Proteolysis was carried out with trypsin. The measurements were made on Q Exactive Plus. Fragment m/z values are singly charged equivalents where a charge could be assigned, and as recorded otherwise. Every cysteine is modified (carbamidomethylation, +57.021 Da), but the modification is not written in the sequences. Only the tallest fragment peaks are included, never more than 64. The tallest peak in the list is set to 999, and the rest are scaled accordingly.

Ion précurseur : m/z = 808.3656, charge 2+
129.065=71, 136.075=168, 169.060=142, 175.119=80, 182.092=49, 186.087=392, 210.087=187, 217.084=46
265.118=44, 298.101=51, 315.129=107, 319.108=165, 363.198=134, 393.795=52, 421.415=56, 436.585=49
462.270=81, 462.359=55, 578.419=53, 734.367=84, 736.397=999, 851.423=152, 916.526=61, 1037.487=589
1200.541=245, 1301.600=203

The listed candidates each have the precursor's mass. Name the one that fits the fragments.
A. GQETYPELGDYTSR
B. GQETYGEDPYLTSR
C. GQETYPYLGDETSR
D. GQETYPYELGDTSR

Result: B, GQETYGEDPYLTSR.

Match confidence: 99%
What each peak is: y6 = 736.40; y9 = 1037.49; b2 = 186.09; y10 = 1200.54; y11 = 1301.60; imm(Y) = 136.08; y7 = 851.42; b2-NH3 = 169.06; y3 = 363.20; b3 = 315.13; y1 = 175.12; b3-NH3 = 298.10; int(TY) = 265.12